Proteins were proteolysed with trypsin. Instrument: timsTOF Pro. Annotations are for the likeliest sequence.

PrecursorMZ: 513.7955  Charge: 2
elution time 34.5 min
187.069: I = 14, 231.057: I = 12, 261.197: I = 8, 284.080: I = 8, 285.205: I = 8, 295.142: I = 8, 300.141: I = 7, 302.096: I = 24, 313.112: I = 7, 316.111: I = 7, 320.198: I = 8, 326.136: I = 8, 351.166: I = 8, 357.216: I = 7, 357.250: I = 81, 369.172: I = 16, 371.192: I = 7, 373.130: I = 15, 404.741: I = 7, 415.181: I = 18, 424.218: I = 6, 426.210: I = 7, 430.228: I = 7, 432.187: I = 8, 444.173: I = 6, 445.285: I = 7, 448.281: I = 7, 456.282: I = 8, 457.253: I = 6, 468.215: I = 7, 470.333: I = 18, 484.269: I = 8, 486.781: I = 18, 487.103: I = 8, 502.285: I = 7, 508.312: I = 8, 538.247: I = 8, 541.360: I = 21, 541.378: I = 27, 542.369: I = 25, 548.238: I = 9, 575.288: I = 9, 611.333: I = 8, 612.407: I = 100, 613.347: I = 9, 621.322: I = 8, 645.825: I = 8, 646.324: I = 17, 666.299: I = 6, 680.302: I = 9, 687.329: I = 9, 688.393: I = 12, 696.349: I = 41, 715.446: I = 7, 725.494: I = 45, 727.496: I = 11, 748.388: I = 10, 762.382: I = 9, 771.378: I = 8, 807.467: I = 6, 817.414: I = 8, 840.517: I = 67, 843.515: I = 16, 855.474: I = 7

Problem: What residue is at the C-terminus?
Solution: Lysine, K.

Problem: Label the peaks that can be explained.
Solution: [(357.250, "y(3) +PLK"), (470.333, "y(4) +I"), (541.378, "y(5) +A"), (612.407, "y(6) +A"), (725.494, "y(7) +L"), (840.517, "y(8) +D"), (187.069, "b(2) +AD"), (302.096, "b(3) +D"), (415.181, "b(4) +L"), (468.215, "b(5)-H2O"), (371.192, "int. DLAA")]

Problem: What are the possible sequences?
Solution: ADDLAAIPLK, probability 99%

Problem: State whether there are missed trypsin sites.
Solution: None were missed.

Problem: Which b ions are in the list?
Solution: b2, b3 and b4.

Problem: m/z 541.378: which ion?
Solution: The peak at m/z 541.378 is assigned to y(5), which represents the last 5 residues (AIPLK), charge 1+.

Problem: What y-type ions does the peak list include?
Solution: y3, y4, y5, y6, y7 and y8.